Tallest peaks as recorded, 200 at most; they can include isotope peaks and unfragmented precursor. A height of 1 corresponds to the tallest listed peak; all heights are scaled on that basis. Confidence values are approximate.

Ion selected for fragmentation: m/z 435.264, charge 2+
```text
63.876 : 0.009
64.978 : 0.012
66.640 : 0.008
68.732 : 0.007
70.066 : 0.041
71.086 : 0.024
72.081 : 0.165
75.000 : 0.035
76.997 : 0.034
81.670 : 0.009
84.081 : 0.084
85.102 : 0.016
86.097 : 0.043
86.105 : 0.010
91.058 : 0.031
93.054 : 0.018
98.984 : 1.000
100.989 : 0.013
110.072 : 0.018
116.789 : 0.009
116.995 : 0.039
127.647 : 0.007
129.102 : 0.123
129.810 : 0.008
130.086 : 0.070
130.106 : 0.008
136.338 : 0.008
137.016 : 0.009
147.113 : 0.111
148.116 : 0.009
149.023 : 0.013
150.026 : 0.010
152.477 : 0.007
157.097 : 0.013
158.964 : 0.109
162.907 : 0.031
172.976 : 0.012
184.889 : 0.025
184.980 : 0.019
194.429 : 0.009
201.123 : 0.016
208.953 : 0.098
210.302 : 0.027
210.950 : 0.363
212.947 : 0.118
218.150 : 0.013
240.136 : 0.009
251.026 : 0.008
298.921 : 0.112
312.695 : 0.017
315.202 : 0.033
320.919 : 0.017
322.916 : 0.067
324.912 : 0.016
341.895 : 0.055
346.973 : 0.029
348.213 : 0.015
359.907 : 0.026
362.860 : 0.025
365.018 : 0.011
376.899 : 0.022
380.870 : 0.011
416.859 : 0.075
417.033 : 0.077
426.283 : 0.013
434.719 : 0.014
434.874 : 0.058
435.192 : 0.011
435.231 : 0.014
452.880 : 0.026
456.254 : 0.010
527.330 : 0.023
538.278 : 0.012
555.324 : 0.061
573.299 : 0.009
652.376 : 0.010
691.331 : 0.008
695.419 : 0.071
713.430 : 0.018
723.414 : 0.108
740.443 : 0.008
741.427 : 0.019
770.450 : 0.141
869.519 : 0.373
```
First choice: VGLREPAK (0.99)
PTMs: none | Calculated mass: 868.5131 Da | Explained intensity: 35% | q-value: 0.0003 | Source protein: RNA-binding protein (NVIE_028470, A0A060HUK8) | Residues: 85-92 | Precursor neutral mass: 868.513 Da | Order taken from the database: L3-R4
What each peak is:
- 70.066: imm P
- 72.081: imm V
- 84.081: imm K-NH3
- 86.097: imm L/I
- 129.102: a2
- 130.086: y1-NH3
- 130.106: a2 M+1
- 147.113: y1
- 148.116: y1 M+1
- 157.097: b2
- 201.123: y2-NH3
- 218.150: y2
- 315.202: y3
- 348.213: y6-H2O++
- 426.283: b4
- 456.254: internal-GLRE
- 527.330: a5
- 555.324: b5
- 652.376: b6
- 695.419: y6-H2O
- 713.430: y6
- 723.414: b7
- 770.450: y7
- 869.519: prec

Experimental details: The sample material stems from Nitrososphaera viennensis EN76. Experimental condition: strain: EN76; material: membrane fraction; medium: freshwater medium with ammonium chloride and pyruvate; setting: continuous bioreactor culture; extract: n-dodecyl-beta-D-maltoside solubilised membrane proteins, gel bands. The peptides result from digestion with trypsin. Acquisition was done on Q Exactive HF. Fragments with a clear isotope pattern were recalculated as singly charged ions.